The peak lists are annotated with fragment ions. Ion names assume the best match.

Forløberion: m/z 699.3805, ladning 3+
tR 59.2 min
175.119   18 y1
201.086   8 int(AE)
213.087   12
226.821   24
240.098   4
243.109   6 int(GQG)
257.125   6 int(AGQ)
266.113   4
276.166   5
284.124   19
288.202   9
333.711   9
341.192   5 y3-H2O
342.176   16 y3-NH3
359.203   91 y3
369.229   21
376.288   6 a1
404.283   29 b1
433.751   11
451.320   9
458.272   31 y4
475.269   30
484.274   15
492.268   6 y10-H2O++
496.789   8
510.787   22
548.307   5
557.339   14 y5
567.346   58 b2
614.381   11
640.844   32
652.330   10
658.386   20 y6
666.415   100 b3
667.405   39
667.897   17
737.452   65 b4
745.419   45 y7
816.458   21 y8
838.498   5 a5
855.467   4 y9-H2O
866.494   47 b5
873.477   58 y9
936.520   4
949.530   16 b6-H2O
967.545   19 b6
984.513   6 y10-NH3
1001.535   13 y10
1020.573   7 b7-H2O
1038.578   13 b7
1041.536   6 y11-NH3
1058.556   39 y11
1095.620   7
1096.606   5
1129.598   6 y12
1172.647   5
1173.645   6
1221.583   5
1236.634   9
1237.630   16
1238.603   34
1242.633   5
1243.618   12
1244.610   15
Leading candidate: [+304.2071]-VYVAETAGQGASTVVPSR
Estimated probability: 99%
Chemical formula: C85[13C]7H151N23[15N]2O30
Intensity explained: 64%
From protein: 6-carboxy-5,6,7,8-tetrahydropterin synthase (Bd1864, Q6MLZ0)
Neutral mass: 2095.120 Da
Stretches of unproven order: P16-S17

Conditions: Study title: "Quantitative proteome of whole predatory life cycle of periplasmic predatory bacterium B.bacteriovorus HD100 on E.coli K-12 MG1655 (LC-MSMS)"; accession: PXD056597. Sampled organism(s): Bdellovibrio bacteriovorus HD100. The sample: strain: HD100 and K-12 MG1655; material: cell pellet; genotype: wild type; medium: Ca/HEPES buffer. Digested with trypsin. MS used: Orbitrap Fusion Lumos.